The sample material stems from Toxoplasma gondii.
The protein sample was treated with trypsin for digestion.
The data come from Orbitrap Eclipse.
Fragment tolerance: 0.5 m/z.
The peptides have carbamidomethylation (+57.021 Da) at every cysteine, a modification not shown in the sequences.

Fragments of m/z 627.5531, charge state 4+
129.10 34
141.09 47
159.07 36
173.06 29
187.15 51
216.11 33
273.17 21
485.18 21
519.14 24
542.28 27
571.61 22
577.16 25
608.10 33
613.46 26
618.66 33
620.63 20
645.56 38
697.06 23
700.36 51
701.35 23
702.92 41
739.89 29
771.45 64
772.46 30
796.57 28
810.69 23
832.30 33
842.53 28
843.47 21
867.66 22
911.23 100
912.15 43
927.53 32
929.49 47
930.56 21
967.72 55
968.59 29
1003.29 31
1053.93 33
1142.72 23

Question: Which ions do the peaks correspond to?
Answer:
542.28 y4
700.36 y6 +AS
771.45 y7 +A
842.53 y8 +A
929.49 y9 +S
796.57 y14 2+
832.30 y15 2+ +A
867.66 y16 2+ +A
911.23 y17 2+ +S
608.10 y17 3+
967.72 y18 2+ +L
645.56 y18 3+
1003.29 y19 2+ +A
1053.93 y20 2+ +T
702.92 y20 3+
187.15 b2 +AD
129.10 y1-H2O
485.18 b5-H2O
159.07 a2
701.35 y6 13C
772.46 y7 13C
930.56 y9 13C

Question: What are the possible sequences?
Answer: ADSQTALSAAKLEYESAAASHEEK
Conf.: secure

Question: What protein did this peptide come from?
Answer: Uncharacterized protein (TGME49_244470, S8GFE9), residues 1638 to 1661.

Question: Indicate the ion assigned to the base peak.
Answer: Peak m/z 911.23 -> y17 2+: the last 17 residues (SAAKLEYESAAASHEEK), charge 2+.

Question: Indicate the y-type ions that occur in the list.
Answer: y4, y6, y7, y8, y9, y14, y15, y16, y17, y18, y19 and y20.